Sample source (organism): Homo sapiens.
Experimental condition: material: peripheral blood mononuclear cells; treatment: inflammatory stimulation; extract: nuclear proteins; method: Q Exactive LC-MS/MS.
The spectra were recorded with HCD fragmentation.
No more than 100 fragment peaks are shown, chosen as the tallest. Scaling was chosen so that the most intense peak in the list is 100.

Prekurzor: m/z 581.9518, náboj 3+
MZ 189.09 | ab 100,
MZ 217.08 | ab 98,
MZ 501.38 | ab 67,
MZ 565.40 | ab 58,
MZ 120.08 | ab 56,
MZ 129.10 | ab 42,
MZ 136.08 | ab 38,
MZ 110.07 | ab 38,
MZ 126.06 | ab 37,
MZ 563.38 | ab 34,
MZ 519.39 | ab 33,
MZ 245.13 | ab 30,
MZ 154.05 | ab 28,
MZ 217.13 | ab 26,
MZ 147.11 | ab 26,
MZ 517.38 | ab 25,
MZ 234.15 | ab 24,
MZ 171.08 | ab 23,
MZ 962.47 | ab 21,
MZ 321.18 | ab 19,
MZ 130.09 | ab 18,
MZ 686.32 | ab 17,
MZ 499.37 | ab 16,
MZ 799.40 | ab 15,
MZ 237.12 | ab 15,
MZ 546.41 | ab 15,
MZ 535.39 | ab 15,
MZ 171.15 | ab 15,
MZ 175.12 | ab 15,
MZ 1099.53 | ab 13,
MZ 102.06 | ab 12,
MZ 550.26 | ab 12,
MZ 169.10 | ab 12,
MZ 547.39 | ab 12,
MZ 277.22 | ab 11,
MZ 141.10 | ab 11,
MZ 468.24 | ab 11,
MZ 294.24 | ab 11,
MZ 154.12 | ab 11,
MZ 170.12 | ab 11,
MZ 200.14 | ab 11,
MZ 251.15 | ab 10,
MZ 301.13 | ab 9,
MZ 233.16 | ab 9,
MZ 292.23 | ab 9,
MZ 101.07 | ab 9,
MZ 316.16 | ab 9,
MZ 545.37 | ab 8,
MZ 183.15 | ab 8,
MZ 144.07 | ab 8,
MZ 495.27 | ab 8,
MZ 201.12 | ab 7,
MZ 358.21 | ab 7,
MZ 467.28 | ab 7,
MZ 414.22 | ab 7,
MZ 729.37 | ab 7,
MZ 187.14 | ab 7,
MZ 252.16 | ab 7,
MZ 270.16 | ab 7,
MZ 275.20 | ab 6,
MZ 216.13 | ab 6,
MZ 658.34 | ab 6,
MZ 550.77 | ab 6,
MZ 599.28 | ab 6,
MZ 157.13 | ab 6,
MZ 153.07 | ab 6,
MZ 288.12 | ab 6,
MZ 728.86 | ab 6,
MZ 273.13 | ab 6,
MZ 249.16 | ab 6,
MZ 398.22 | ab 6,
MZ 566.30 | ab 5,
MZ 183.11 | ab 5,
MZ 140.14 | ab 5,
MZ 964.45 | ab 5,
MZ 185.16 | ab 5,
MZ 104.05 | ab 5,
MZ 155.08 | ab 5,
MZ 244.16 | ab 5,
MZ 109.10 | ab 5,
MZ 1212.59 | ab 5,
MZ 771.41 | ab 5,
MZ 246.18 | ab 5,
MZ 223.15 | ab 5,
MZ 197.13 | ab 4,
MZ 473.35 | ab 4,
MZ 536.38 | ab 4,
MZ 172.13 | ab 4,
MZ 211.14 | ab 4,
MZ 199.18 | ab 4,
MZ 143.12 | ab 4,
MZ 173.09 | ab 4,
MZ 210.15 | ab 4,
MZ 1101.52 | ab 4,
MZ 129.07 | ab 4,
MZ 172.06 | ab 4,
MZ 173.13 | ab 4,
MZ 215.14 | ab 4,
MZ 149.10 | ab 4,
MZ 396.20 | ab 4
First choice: SEAPFLHYLSMFSSK
Estimated confidence: 99%
PTMs: none
Chemical formula: C81H118N18O23S
Calculated mass: 1742.8338 Da
Error: -0.1 ppm
Protein match: Coronin-1A (CORO1A, P31146)
Position in protein: 299-313
Stretches of unproven order: S1-E2, P4-F5
Ion assignments:
102.06: Imm-E
104.05: Imm-M
110.07: Imm-H
120.08: Imm-F
129.10: y1-H2O
130.09: y1-NH3
136.08: Imm-Y
147.11: y1
189.09: a2
216.13: y2-H2O
217.08: b2
234.15: y2
288.12: b3
316.16: int APF
321.18: y3
398.22: int FLH
468.24: y4
495.27: int PFLH
550.26: y9 2+
599.28: y5
658.34: int PFLHY
686.32: y6
728.86: y12 2+
729.37: y12 2+ iso1
799.40: y7
962.47: y8
1099.53: y9
1212.59: y10